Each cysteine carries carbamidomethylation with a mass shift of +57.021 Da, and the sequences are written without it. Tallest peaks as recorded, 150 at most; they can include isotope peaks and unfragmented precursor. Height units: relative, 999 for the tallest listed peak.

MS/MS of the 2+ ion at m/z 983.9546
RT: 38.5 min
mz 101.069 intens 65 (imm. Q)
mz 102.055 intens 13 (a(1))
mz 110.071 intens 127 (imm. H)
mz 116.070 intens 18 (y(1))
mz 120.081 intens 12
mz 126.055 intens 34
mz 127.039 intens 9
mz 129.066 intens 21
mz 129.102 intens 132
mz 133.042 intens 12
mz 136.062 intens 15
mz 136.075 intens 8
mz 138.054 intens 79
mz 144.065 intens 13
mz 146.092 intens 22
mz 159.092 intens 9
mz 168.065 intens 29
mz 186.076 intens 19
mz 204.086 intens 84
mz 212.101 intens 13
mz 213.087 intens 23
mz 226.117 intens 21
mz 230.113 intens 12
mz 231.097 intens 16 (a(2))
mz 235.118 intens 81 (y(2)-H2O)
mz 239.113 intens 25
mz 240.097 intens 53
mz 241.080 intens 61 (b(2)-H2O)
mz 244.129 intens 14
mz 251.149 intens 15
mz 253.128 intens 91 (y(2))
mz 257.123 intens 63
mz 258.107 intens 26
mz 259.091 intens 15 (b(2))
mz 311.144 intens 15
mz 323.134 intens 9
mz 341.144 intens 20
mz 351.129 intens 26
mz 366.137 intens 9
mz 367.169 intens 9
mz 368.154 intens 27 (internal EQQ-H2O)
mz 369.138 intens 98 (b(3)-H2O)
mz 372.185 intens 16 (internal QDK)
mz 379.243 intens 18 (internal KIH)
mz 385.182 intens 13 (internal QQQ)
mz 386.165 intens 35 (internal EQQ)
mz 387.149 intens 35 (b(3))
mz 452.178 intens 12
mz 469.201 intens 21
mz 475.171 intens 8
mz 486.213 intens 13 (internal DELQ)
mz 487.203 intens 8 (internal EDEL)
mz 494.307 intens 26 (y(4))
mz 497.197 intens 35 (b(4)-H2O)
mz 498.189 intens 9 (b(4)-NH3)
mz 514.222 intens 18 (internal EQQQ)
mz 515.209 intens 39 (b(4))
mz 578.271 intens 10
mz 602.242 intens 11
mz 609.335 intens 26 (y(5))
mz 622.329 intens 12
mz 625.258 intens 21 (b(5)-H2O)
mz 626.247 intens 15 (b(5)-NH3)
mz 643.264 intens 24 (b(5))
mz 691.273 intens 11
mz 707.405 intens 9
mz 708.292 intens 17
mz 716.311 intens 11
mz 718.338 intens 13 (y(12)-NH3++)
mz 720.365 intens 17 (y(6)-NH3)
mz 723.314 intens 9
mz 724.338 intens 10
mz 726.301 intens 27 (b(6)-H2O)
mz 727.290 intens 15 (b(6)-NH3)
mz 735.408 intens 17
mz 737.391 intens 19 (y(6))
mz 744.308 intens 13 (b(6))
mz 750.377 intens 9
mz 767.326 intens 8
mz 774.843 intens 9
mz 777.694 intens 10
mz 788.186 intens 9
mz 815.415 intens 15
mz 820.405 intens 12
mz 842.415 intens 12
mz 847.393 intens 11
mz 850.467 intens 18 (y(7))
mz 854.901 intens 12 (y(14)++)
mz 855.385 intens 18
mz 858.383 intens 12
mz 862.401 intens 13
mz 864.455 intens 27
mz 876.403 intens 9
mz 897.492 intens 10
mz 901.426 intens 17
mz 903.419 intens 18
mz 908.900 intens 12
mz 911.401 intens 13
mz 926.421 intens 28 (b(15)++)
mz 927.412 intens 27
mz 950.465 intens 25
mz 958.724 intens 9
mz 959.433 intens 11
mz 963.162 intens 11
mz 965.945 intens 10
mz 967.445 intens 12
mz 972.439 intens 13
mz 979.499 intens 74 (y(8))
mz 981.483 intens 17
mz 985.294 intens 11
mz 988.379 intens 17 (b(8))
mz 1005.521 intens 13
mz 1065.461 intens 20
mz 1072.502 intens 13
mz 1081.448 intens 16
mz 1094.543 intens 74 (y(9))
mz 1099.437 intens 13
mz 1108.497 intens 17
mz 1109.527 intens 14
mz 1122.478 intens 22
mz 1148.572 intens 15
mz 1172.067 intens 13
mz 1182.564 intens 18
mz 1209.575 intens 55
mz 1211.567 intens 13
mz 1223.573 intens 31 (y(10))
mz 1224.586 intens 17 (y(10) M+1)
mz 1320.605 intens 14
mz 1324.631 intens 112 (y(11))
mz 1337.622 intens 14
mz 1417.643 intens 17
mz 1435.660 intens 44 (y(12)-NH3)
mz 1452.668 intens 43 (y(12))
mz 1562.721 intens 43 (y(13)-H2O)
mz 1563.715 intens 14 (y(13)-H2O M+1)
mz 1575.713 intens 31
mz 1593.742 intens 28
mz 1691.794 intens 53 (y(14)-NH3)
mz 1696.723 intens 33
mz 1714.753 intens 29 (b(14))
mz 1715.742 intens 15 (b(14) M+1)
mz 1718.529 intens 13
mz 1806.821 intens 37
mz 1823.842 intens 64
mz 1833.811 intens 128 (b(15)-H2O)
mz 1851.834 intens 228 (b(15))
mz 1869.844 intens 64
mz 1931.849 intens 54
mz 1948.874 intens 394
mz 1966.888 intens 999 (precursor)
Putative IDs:
* EEQQQTEDELQDKIHP | 99%
Modified residues: none; Theoretical neutral mass: 1965.8916 Da; Precursor error: +1.6 ppm; Intensity explained: 56%; Cleavages seen: 13 of 15; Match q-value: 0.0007; Protein match: Beta-casein (CSN2, P02666); Organism: Bos taurus; Residues the ladder does not order: K13-I14

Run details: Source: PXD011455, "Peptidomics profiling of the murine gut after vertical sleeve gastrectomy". The sample was sourced from Mus musculus. Sample conditions: extract: 80% acetonitrile supernatant, HLB solid phase extraction, reduced and alkylated peptides. The experiment did not involve protease digestion of the sample. MS instrument: Q Exactive.